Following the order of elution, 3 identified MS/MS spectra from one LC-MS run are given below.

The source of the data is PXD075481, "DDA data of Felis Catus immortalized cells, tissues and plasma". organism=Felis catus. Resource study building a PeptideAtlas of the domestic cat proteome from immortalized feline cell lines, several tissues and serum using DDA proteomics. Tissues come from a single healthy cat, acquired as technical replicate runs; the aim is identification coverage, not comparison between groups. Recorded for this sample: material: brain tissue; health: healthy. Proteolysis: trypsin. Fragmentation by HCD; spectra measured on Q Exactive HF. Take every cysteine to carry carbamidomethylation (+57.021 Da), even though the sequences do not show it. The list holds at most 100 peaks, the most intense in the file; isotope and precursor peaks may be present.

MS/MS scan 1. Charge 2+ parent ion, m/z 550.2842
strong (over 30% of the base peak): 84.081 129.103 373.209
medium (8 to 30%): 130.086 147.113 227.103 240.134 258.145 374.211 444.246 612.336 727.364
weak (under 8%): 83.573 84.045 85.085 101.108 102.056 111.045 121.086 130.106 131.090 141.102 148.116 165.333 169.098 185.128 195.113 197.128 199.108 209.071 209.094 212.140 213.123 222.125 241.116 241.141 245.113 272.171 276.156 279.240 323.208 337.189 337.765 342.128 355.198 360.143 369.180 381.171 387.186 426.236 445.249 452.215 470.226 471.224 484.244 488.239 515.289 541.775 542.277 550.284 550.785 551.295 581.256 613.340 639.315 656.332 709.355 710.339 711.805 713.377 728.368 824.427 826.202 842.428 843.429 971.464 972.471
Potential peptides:
1. KEETPAAPEK (very high, 99%)
Calculated mass: 1098.5557 Da
Organism: Felis catus
Peaks accounted for: 147.113 y1; 276.156 y2; 373.209 y3; 444.246 y4; 515.289 y5; 612.336 y6; 713.377 y7; 842.428 y8; 971.464 y9; 258.145 b2; 387.186 b3; 488.239 b4; 656.332 b6; 727.364 b7; 129.103 y1-H2O; 130.086 y1-NH3; 355.198 y3-H2O; 426.236 y4-H2O; 240.134 b2-H2O; 241.116 b2-NH3; 369.180 b3-H2O; 470.226 b4-H2O; 709.355 b7-H2O; 710.339 b7-NH3; 101.108 a1; 541.775 prec-NH3^2; 550.284 prec^2; 141.102 internal-PA-CO; 169.098 internal-PA; 199.108 internal-TP; 209.094 internal-PE-H2O; 227.103 internal-PE; 337.189 internal-PAAP; 342.128 internal-EET-H2O; 360.143 internal-EET; 84.045 immonium E-H2O; 84.081 immonium K-NH3; 102.056 immonium E; 85.085 immonium K-NH3 13C; 130.106 y1-H2O 13C; 131.090 y1-NH3 13C; 148.116 y1 13C; 241.141 b2-H2O 13C; 374.211 y3 13C; 445.249 y4 13C; 542.277 prec-NH3^2 13C; 550.785 prec^2 13C; 613.340 y6 13C; 728.368 b7 13C; 843.429 y8 13C; 972.471 y9 13C

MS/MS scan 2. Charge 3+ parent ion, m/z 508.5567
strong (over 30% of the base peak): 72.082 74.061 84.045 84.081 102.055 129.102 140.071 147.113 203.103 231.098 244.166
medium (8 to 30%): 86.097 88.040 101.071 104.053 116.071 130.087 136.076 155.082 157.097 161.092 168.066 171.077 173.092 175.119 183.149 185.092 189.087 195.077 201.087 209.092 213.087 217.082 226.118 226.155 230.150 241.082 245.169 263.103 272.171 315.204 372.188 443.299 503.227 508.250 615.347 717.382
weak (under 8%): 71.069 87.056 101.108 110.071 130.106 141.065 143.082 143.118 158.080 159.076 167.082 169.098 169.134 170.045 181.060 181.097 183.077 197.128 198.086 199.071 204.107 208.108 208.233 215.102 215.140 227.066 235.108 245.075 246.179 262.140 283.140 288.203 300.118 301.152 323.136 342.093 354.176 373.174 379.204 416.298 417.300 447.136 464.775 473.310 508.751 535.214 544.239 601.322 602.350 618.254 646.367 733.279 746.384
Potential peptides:
1. TETSEDDMGDKAPK (very high, 99%)
Calculated mass: 1522.6457 Da
Organism: Felis catus
Peaks accounted for: 147.113 y1; 74.061 y1^2; 244.166 y2; 315.204 y3; 443.299 y4; 615.347 y6; 746.384 y7; 231.098 b2; 129.102 y1-H2O; 130.087 y1-NH3; 226.155 y2-H2O; 544.239 y10-H2O^2; 213.087 b2-H2O; 203.103 a2; 301.152 internal-GDK; 372.188 internal-GDKA; 447.136 internal-SEDD; 84.045 immonium E-H2O; 84.081 immonium K-NH3; 88.040 immonium D; 101.108 immonium K; 102.055 immonium E; 104.053 immonium M; 130.106 y1-H2O 13C; 204.107 a2 13C; 245.169 y2 13C

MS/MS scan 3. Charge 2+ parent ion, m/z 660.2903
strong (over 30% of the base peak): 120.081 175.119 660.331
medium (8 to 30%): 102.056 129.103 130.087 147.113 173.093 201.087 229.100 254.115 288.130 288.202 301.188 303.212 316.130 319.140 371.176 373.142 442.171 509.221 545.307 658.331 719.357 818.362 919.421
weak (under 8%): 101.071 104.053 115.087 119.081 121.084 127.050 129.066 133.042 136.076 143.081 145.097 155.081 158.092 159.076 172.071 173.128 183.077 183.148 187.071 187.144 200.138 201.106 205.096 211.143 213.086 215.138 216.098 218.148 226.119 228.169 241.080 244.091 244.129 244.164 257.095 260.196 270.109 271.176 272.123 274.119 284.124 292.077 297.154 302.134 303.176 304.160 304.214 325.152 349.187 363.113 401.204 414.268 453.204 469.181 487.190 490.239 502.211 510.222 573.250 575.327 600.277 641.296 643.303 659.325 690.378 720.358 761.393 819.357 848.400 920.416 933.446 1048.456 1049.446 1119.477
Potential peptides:
1. EAAETCPAWER (very high, 99%)
Calculated mass: 1318.5612 Da
Organism: Felis catus
Peaks accounted for: 175.119 y1; 304.160 y2; 490.239 y3; 658.331 y5; 818.362 y6; 919.421 y7; 1048.456 y8; 1119.477 y9; 201.087 b2; 272.123 b3; 502.211 b5; 158.092 y1-NH3; 641.296 y5-NH3; 183.077 b2-H2O; 254.115 b3-H2O; 102.056 a1; 173.093 a2; 244.129 a3; 284.124 internal-AET-H2O; 302.134 internal-AET; 133.042 immonium C(cam); 920.416 y7 13C